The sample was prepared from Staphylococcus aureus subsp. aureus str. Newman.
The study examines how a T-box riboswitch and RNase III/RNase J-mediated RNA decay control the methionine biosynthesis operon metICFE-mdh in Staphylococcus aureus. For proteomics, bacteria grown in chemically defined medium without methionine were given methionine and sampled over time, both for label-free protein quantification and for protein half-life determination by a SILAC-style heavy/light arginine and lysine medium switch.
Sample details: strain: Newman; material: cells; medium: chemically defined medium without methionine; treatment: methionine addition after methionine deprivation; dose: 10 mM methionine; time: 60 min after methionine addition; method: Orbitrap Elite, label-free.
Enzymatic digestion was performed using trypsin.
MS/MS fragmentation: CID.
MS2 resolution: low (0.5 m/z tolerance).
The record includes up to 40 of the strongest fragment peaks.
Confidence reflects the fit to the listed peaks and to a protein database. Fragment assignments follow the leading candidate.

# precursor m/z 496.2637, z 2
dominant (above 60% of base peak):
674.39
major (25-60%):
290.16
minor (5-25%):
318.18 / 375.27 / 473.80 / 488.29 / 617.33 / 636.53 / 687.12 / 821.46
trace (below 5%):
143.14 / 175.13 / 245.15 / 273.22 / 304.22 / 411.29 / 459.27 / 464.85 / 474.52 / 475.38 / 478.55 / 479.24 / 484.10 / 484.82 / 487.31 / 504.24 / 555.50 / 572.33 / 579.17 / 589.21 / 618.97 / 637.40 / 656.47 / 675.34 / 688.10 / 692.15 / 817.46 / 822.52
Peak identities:
ion	m/z
y1	175.13
y2	304.22
y4	488.29
y6	674.39
y7	821.46
y7²⁺	411.29
b2	318.18
b4	504.24
b7	817.46
a1	143.14
a2	290.16
b3 or y3	375.27
y5 or b5	617.33
y6 isotope	675.34
y7 isotope	822.52
Possible peptides:
1) (cam)-LFGEIAER - likely